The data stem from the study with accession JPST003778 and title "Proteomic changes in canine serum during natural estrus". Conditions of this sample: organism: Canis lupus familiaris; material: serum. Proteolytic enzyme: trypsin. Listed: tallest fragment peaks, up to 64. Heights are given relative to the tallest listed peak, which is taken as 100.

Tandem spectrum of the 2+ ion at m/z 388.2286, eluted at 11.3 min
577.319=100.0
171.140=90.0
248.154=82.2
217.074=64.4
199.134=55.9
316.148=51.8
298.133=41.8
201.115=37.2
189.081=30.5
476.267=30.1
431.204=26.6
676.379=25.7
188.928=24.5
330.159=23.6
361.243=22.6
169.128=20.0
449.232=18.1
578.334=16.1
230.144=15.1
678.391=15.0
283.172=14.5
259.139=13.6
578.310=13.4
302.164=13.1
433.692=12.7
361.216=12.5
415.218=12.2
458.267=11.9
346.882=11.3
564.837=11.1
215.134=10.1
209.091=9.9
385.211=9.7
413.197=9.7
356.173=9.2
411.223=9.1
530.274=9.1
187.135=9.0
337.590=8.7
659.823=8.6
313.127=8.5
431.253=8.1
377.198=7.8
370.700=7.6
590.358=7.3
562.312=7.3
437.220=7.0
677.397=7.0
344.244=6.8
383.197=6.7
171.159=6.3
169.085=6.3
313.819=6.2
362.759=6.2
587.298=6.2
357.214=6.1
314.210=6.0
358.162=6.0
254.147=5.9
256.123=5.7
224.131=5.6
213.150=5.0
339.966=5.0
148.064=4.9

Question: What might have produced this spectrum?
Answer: VVTDLTK
Confidence in the match: 95%

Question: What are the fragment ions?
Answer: 361.24 = y3, 415.22 = b4, 458.27 = y4-18, 476.27 = y4, 577.32 = y5, 676.38 = y6

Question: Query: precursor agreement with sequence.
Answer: From the calculated m/z, 388.2316, an error of -7.8 ppm follows.